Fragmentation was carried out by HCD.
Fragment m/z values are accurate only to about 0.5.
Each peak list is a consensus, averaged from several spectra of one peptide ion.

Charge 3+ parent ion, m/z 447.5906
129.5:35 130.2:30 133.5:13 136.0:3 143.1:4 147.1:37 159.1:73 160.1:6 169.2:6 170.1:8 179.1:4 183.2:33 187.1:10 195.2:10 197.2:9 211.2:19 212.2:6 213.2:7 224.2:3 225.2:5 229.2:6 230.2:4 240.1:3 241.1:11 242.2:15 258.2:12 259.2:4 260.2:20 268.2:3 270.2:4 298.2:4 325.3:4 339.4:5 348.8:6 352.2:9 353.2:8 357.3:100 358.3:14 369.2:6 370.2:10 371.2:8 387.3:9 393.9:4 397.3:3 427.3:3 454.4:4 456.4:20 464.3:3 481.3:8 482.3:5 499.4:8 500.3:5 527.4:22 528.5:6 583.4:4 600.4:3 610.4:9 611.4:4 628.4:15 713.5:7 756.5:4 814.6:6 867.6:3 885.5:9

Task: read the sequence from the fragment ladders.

Given a precursor m/z of 447.5906 and a charge of 3+, the neutral mass equals 1339.750 Da.

y series from the C-terminal end, starting value H2O + H+ (19.018):
y1 147.1: +128.1 = K/Q
y2 260.2: +113.1 = L/I
y3 357.3: +97.1 = P
y4 456.4: +99.1 = V
y5 527.4: +71.0 = A
y6 713.5: +186.1 = W
How far from the last y ion to MH+? 627.3 = a gap that this step does not resolve

With a proton (1.007) as the starting point, the b ladder from the N-terminus reads:
b2 242.2: +241.2 = a gap that fits K/Q + L/I (order open)
b3 370.2: +128.0 = K/Q
b4 499.4: +129.2 = E
b5 628.4: +129.0 = E
b6 814.6: +186.2 = W
b7 885.5: +70.9 = A

From these steps alone: [gap 241.2](K/Q)EEWAVPL(K/Q). L stands for leucine or isoleucine, which have the same mass.

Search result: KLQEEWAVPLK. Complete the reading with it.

KL accounts for the 241.2 gap (calc. 241.179).
The whole peptide comes to 1339.750 Da, against 1339.750 measured.

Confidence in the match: 0.99
Labelled peaks: {"147.1": "y_1", "159.1": "immonium W", "179.1": "y_3++", "224.2": "b_2-H2O", "225.2": "b_2-NH3", "242.2": "b_2", "260.2": "y_2", "352.2": "b_3-H2O", "357.3": "y_3", "358.3": "y_3 13C", "370.2": "b_3", "456.4": "y_4", "481.3": "b_4-H2O", "499.4": "b_4", "527.4": "y_5", "528.5": "y_5 13C", "610.4": "b_5-H2O", "628.4": "b_5", "713.5": "y_6", "814.6": "b_6", "885.5": "b_7"}